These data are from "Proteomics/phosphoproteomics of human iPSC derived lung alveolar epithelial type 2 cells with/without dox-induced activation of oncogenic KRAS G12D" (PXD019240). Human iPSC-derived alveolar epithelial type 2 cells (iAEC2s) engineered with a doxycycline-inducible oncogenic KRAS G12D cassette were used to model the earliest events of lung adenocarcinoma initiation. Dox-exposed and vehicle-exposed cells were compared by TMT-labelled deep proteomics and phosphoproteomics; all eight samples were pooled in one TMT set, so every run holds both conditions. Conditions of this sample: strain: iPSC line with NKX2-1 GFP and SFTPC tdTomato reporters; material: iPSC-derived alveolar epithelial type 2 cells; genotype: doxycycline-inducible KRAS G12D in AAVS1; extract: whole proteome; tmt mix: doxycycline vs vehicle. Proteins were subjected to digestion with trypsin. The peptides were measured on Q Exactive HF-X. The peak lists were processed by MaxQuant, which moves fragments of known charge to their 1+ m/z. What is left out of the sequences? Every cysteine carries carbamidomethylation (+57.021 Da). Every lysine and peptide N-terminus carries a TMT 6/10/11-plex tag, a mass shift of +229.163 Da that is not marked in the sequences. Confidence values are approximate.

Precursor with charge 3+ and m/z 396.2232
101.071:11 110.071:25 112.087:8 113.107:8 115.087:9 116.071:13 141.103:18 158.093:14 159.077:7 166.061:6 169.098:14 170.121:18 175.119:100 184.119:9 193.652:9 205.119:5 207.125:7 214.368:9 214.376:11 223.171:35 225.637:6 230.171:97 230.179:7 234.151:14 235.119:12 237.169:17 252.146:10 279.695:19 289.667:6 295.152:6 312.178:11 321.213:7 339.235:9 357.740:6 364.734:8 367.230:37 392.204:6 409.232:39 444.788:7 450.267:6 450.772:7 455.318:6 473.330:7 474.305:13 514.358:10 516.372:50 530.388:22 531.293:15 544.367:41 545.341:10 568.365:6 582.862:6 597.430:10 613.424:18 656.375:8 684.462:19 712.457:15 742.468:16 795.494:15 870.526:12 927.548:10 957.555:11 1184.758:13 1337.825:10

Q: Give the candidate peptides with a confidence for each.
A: HM(ox)QASLVR (confidence 95%)

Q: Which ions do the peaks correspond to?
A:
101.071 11 immonium Q
110.071 25 immonium H
112.087 8 immonium R-NH3
113.107 8 ?
115.087 9 ?
116.071 13 ?
141.103 18 ?
158.093 14 y1-NH3
159.077 7 ?
166.061 6 ?
169.098 14 ?
170.121 18 ?
175.119 100 y1
184.119 9 b1++
193.652 9 ?
205.119 5 ?
207.125 7 ?
214.368 9 ?
214.376 11 ?
223.171 35 ?
225.637 6 ?
230.171 97 intact tag
230.179 7 ?
234.151 14 ?
235.119 12 ?
237.169 17 ?
252.146 10 ?
279.695 19 ?
289.667 6 ?
295.152 6 ?
312.178 11 ?
321.213 7 ?
339.235 9 a1
357.740 6 ?
364.734 8 ?
367.230 37 b1
392.204 6 ?
409.232 39 ?
444.788 7 ?
450.267 6 b2-CH4SO
450.772 7 ?
455.318 6 ?
473.330 7 ?
474.305 13 y4
514.358 10 ?
516.372 50 ?
530.388 22 ?
531.293 15 ?
544.367 41 ?
545.341 10 y5
568.365 6 ?
582.862 6 ?
597.430 10 ?
613.424 18 ?
656.375 8 y6-NH3
684.462 19 ?
712.457 15 ?
742.468 16 ?
795.494 15 ?
870.526 12 ?
927.548 10 ?
957.555 11 ?
1184.758 13 ?
1337.825 10 ?